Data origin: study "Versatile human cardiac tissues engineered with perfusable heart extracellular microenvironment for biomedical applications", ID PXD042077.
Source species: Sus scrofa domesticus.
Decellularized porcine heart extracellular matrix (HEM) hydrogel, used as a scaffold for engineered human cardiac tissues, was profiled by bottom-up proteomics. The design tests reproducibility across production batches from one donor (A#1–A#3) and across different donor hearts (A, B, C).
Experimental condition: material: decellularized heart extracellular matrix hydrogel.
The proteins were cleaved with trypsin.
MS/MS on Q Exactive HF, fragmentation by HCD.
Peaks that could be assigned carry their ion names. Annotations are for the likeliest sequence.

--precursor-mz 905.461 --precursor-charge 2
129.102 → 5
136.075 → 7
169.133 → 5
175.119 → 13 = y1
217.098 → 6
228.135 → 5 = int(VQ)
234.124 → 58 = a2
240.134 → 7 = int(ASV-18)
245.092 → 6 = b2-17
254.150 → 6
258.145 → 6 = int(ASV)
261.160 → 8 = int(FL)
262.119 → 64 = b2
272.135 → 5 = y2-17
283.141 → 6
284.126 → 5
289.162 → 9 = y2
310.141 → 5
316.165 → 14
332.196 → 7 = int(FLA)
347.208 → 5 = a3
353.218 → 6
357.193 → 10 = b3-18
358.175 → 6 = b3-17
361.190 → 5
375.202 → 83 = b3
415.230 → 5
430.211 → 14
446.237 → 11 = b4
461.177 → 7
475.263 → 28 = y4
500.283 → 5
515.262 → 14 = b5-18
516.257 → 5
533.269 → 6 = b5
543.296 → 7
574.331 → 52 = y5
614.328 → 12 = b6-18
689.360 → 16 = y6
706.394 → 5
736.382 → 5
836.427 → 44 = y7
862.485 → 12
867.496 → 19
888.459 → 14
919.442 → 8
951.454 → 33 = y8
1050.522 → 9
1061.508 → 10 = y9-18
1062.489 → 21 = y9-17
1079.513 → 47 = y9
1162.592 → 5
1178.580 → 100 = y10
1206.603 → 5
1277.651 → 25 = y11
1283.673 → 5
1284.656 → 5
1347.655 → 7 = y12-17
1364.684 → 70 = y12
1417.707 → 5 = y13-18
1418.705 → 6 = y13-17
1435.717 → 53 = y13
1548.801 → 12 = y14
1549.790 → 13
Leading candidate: NFLASVVQDFDVSVNR 0.99
Mods: none | Calculated monoisotopic mass: 1808.9057 Da | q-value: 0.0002